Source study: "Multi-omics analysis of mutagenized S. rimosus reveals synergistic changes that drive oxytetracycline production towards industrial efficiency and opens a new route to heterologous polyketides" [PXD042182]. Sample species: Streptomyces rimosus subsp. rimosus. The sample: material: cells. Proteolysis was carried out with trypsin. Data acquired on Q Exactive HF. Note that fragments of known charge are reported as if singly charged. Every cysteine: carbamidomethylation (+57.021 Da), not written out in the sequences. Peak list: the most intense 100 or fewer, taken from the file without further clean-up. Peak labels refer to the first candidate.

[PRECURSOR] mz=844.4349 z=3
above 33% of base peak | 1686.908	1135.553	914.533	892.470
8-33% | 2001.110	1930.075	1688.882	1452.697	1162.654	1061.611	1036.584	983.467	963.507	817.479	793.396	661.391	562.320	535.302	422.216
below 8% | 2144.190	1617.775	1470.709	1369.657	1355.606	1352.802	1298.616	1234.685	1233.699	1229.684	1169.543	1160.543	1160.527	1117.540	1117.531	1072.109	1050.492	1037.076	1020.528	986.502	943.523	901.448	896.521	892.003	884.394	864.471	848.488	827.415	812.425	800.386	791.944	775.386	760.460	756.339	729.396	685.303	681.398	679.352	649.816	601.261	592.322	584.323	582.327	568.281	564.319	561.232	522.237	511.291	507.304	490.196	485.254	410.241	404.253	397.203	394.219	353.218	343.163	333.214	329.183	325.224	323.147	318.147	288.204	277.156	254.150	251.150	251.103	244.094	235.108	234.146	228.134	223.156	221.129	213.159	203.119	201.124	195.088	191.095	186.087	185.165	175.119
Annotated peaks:
ion	m/z
VI-CO internal	185.17
GQ internal	186.09
b2	195.09
VI internal	213.16
QV internal	228.13
y2	234.15
YA internal	235.11
AGD internal	244.09
PGV internal	254.15
b3	323.15
VGTA internal	329.18
y3	333.21
VAGD internal	343.16
PGVV internal	353.22
a4	394.22
b8 2+	397.20
y4	404.25
PGVVG internal	410.24
b4	422.22
a5	507.30
PGVVGT internal	511.29
b5	535.30
y6	562.32
b12 2+	568.28
b6	592.32
b13 2+	649.82
y7	661.39
b7	679.35
y8	760.46
b8-H2O	775.39
b8	793.40
b16-H2O 2+	800.39
y9	817.48
a9	864.47
b9	892.47
y10-H2O	896.52
y10	914.53
b10	963.51
b11	1020.53
y11	1061.61
b12-H2O	1117.54
b12	1135.55
y12	1162.65
y13	1233.70
b13	1298.62
b14	1369.66
b15-H2O	1452.70
b15	1470.71
b16	1617.78
Candidate peptides:
  HGQVIGSNVAGDYATFPGVVGTAVSK, 99%
Mods: none; Elemental formula: C112H175N31O36; Precursor error: +0.5 ppm; Intensity explained: 62%; Bonds covered: 22 of 25; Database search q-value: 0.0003; Protein: NADH peroxidase (npr1, A0ABY3YXL1); Location: 314-339; Neutral mass: 2530.283 Da